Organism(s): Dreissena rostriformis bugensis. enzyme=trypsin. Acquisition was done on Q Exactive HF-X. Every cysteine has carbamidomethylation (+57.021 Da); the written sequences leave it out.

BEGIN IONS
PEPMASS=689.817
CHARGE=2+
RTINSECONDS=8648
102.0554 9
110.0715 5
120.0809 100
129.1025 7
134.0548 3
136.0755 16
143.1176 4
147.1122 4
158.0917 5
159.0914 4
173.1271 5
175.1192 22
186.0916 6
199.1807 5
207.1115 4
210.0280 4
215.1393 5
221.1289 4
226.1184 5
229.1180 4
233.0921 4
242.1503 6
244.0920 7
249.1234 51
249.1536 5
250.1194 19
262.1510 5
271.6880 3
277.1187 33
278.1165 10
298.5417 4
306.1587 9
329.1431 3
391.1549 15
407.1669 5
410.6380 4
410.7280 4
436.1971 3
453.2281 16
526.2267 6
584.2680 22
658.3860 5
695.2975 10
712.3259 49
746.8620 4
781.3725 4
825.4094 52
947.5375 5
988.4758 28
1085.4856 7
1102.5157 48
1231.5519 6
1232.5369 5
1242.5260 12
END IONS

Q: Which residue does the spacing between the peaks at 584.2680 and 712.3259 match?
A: Taking the difference yields 128.0579, in agreement with glutamine (Q), residue mass 128.0586.

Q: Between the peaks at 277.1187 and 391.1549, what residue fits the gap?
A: Spacing 114.0362 -> asparagine (N), residue mass 114.0429.

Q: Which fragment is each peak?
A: E immonium (102.06), F immonium (120.08), Y immonium (136.08), y(1)-NH3 (158.09), y(1) (175.12), int(LQ) (242.15), int(EN) (244.09), a(2) (249.12), b(2) (277.12), y(2) (306.16), b(3) (391.15), y(3)-NH3 (436.20), y(3) (453.23), y(4) (584.27), y(5)-NH3 (695.30), y(5) (712.33), y(6) (825.41), y(7) (988.48), y(8)-NH3 (1085.49), y(8) (1102.52), y(9) (1231.55)

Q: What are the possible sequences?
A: FENYLQMFMR - 99%

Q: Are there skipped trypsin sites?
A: No.

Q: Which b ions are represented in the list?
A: b2 and b3.